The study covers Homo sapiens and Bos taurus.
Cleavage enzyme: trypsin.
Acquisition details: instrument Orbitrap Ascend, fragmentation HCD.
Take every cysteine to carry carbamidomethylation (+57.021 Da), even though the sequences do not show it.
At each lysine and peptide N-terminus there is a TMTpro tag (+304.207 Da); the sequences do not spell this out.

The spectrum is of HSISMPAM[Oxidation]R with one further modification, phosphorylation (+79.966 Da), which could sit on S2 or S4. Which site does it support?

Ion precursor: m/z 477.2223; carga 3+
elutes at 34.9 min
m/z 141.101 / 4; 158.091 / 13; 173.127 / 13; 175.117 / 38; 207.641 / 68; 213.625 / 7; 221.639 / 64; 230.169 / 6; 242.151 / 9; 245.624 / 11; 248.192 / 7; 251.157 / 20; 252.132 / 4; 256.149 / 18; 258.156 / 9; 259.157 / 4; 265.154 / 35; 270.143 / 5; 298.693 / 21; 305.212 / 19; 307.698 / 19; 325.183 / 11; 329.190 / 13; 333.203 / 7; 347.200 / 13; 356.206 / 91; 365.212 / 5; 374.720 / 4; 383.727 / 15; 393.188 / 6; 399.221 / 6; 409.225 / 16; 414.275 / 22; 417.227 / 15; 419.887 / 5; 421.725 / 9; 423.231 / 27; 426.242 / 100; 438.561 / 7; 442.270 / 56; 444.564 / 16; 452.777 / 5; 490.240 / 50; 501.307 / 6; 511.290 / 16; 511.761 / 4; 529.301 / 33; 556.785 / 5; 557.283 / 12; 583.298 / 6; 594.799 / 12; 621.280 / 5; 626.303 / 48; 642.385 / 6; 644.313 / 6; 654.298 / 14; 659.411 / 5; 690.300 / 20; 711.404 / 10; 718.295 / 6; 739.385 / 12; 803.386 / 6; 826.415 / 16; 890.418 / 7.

When tested against b2^2 at 265.154, b2 at 529.301 and b3 at 642.385, the placement at S4 holds and the placement at S2 does not. The site is S4, that is, HSIS[Phospho]MPAM[Oxidation]R.

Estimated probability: 0.99
Ions assigned: 175.117 is y1, 393.188 is y3, 490.240 is y4, 245.624 is y4^2, 621.280 is y5, 442.270 is b1, 221.639 is b1^2, 529.301 is b2, 265.154 is b2^2, 642.385 is b3, 158.091 is y1-17, 258.156 is y2-64, 329.190 is y3-64, 426.242 is y4-64, 213.625 is y4-64^2, 557.283 is y5-64, 690.300 is y6-98, 803.386 is y7-98, 890.418 is y8-98, 511.290 is b2-18, 256.149 is b2-18^2, 711.404 is b4-98, 356.206 is b4-98^2, 421.725 is b5-98^2, 414.275 is a1, 501.307 is a2, 444.564 is precursor-98^3, 305.212 is cleaved tag